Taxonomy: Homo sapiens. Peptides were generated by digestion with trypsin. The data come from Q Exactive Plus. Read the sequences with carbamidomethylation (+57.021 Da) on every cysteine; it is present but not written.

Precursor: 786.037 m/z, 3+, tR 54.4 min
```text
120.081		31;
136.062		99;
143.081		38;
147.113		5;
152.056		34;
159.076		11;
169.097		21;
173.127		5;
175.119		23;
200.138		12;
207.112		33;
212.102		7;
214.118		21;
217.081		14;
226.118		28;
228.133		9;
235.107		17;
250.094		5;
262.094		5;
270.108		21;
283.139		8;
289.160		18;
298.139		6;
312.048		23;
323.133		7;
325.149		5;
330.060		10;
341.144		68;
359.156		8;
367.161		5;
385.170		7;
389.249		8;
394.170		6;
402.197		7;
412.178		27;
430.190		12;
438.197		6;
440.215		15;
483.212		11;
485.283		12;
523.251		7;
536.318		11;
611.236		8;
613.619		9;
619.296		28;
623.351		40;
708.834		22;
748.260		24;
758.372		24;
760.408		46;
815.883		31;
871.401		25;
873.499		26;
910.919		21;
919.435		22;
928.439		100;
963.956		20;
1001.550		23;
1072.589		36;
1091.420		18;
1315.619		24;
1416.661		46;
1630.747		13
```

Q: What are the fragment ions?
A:
m/z 175.119: y1 +R
m/z 389.249: y3 +TL
m/z 536.318: y4 +F
m/z 623.351: y5 +S
m/z 760.408: y6 +H
m/z 873.499: y7 +L
m/z 1001.550: y8 +Q
m/z 1072.589: y9 +A
m/z 1315.619: y10 +Y[Phospho]
m/z 1416.661: y11 +T
m/z 708.834: y11^2+
m/z 758.372: y12^2+ +V
m/z 1630.747: y13 +D
m/z 815.883: y13^2+
m/z 928.439: y15^2+ +PQ
m/z 963.956: y16^2+ +A
m/z 143.081: b2 +AA
m/z 214.118: b3 +A
m/z 430.190: b5 +SE
m/z 871.401: y14-NH3^2+
m/z 919.435: y15-H2O^2+
m/z 283.139: b4-H2O
m/z 412.178: b5-H2O
m/z 402.197: a5
m/z 159.076: int. AS
m/z 169.097: int. AP
m/z 207.112: int. SF-CO
m/z 217.081: int. SE
m/z 226.118: int. PQ
m/z 235.107: int. SF
m/z 298.139: int. EAP
m/z 341.144: int. PQD
m/z 359.156: int. AASE
m/z 385.170: int. SEAP
m/z 440.215: int. PQDV
m/z 120.081: immonium F

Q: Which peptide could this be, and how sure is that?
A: AAASEAPQDVTY[Phospho]AQLHSFTLR
Confidence: 99%

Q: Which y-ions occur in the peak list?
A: y1, y3, y4, y5, y6, y7, y8, y9, y10, y11, y12, y13, y15 and y16.

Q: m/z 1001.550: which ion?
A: The peak at m/z 1001.550 is assigned to y8, which represents the last 8 residues (QLHSFTLR), charge 1+.